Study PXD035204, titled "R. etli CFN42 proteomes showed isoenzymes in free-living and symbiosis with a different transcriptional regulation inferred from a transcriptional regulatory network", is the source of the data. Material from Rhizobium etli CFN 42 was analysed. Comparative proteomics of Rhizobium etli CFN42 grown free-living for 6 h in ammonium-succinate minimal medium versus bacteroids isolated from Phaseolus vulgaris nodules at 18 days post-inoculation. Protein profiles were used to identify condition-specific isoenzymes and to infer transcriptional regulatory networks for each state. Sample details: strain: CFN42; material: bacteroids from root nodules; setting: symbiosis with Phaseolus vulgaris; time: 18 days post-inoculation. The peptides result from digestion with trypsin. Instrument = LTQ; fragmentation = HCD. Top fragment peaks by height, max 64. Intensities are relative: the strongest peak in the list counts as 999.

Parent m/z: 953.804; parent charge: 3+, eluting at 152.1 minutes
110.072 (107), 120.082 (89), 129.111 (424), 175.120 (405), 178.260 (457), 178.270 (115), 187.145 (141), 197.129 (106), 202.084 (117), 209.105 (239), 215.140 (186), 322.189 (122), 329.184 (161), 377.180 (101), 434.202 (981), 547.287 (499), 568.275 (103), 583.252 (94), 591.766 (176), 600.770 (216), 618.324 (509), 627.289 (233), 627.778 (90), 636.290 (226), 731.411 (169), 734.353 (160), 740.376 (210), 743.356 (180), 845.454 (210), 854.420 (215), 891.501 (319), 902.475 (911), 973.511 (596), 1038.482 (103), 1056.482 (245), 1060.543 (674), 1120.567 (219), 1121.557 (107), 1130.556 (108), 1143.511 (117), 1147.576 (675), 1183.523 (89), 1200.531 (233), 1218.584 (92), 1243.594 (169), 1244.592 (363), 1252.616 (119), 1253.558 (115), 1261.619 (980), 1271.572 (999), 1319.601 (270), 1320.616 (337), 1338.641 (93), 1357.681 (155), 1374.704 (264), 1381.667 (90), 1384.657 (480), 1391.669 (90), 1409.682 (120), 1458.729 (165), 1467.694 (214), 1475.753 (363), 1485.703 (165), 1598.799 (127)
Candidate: HALW(+3.99)DLNSDSGAITLNSSAGNLAIGSDR (good)
PTMs: oxidation to kynurenine on W4
Calculated mass: 2858.3795 Da
Explained intensity: 80%
Bonds covered: 23 of 27
From protein: Hypothetical conserved protein (RHE_PA00136, Q2K2M2)
Species: Rhizobium etli
Measured neutral mass: 2858.390 Da
Matched peaks:
110.072 107 imm H
120.082 89 ?
129.111 424 ?
175.120 405 y1
178.260 457 ?
178.270 115 ?
187.145 141 int(IT-CO)
197.129 106 int(IT-H2O)
202.084 117 int(NS)
209.105 239 b2
215.140 186 int(IT)
322.189 122 b3
329.184 161 int(TLN)
377.180 101 y3
434.202 981 y4
547.287 499 y5
568.275 103 ?
583.252 94 ?
591.766 176 b11-H2O(2+)
600.770 216 b11(2+)
618.324 509 y6
627.289 233 b5
627.778 90 b12-NH3(2+)
636.290 226 b12(2+)
731.411 169 y7
734.353 160 b14-H2O(2+)
740.376 210 b6
743.356 180 b14(2+)
845.454 210 y8
854.420 215 b7
891.501 319 ?
902.475 911 y9
973.511 596 y10
1038.482 103 ?
1056.482 245 b9
1060.543 674 y11
1120.567 219 ?
1121.557 107 b22(2+)
1130.556 108 y12-NH3
1143.511 117 b10
1147.576 675 y12
1183.523 89 ?
1200.531 233 b11
1218.584 92 ?
1243.594 169 ?
1244.592 363 y13-NH3
1252.616 119 ?
1253.558 115 b12-H2O
1261.619 980 y13
1271.572 999 b12
1319.601 270 ?
1320.616 337 ?
1338.641 93 ?
1357.681 155 y14-NH3
1374.704 264 y14
1381.667 90 ?
1384.657 480 b13
1391.669 90 ?
1409.682 120 ?
1458.729 165 y15-NH3
1467.694 214 b14-H2O
1475.753 363 y15
1485.703 165 b14
1598.799 127 b15